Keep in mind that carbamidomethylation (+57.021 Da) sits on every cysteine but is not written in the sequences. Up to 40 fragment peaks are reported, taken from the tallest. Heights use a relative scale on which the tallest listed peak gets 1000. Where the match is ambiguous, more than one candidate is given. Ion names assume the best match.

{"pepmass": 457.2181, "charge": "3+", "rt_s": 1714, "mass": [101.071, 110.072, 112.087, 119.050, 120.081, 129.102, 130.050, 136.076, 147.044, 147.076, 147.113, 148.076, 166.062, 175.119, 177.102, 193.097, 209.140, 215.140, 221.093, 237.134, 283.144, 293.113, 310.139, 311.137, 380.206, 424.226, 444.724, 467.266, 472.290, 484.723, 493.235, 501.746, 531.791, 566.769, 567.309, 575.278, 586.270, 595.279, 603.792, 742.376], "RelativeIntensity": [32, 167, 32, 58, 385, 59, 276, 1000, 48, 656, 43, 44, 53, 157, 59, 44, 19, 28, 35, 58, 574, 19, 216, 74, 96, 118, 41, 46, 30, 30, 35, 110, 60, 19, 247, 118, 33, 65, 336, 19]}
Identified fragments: 175.119 (y1 +R); 380.206 (y6^2); 444.724 (y7^2 +E); 501.746 (y8^2 +N); 575.278 (y9^2 +F); 603.792 (y10^2 +G); 221.093 (b2 +YG); 742.376 (y6-NH3); 493.235 (y8-NH3^2); 566.769 (y9-NH3^2); 595.279 (y10-NH3^2); 193.097 (a2); 110.072 (immonium H); 112.087 (immonium R-NH3); 120.081 (immonium F); 136.076 (immonium Y)
Ranked matches:
#1 YGFNEGHSFRR 99%
PTMs: none; Formula: C61H84N20O17; Theoretical neutral mass: 1368.6323 Da; Mass error: +0.1 ppm; Explained intensity: 48%; Bond coverage: 6 of 10; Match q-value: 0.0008; From protein: Large ribosomal subunit protein uL15m (MRPL15, Q9P015); Taxon: Homo sapiens; Residues whose order the peaks leave open: G6-R10

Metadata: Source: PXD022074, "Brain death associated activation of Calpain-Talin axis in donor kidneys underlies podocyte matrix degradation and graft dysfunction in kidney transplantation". organism=Homo sapiens. Sample details: run type: fraction series; material: kidney cortex biopsy, pooled; fraction: gel slice 16. Peptides were produced with trypsin as the protease. What were the spectra measured on? Q Exactive HF.